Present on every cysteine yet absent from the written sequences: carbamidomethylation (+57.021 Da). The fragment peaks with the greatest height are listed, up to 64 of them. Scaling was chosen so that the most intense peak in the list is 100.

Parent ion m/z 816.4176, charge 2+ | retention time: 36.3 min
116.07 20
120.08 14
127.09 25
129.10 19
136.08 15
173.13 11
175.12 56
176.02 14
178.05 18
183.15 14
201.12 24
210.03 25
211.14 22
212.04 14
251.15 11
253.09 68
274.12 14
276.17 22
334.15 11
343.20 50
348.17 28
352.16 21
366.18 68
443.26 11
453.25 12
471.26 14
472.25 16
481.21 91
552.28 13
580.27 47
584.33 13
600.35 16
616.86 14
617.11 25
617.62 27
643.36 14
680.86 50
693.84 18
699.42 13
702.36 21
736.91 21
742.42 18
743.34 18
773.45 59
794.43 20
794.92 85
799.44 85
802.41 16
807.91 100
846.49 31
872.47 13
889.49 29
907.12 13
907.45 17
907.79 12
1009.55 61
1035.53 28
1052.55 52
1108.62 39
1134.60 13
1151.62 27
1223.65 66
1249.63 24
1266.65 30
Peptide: DIHDVYFVK[Carbamyl]EPAR
Assignment confidence: moderate
Measured neutral mass: 1630.821 Da
Marked peaks: 120.08 [immonium F], 136.08 [immonium Y], 175.12 [y1], 201.12 [a2], 251.15 [int. IH], 253.09 [int. HD], 348.17 [b3-H2O], 352.16 [int. HDV], 366.18 [b3], 472.25 [y4], 481.21 [b4], 552.28 [a5], 580.27 [b5], 643.36 [y5], 693.84 [b11++], 702.36 [y11++], 742.42 [y6], 743.34 [b6], 807.91 [precursor-NH3++], 872.47 [y7-NH3], 889.49 [y7], 1035.53 [y8-NH3], 1052.55 [y8], 1134.60 [y9-NH3], 1151.62 [y9], 1249.63 [y10-NH3], 1266.65 [y10]

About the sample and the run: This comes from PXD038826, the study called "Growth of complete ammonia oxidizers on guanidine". The biological source of the sample is Candidatus Nitrospira inopinata. Proteins were digested with trypsin. The instrument was Q Exactive HF, and the fragmentation method was HCD.